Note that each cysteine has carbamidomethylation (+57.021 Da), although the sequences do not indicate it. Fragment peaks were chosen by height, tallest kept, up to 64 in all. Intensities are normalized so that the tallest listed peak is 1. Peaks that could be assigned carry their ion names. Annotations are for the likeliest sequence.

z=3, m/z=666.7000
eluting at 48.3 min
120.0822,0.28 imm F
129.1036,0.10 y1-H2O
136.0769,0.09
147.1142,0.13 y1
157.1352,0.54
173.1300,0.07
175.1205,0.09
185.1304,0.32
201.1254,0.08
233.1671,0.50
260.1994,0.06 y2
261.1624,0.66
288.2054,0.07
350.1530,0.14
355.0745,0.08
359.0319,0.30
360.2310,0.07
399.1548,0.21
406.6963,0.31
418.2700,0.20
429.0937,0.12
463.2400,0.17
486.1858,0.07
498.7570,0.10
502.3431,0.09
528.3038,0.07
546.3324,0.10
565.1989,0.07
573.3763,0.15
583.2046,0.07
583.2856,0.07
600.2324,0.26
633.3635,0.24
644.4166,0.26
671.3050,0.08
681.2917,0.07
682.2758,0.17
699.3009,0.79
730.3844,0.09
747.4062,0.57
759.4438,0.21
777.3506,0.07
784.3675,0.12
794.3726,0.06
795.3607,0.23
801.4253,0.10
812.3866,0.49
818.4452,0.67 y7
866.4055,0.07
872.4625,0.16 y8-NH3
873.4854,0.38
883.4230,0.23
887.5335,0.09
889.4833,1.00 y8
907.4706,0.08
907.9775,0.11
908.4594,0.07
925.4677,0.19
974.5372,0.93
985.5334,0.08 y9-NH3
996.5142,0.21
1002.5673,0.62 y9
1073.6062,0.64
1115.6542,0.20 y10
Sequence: (ac)-AALVDQSGVLLAFADQPIK
Posterior probability: 85%
Could also be: something else (prob. 15%)
Theoretical neutral mass: 1997.0833 Da; From protein: FGGY carbohydrate kinase domain-containing protein (FGGY, Q96C11); Precursor neutral mass: 1997.078 Da

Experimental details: Source species: Homo sapiens. Enzyme: trypsin. Note that fragmentation was by HCD.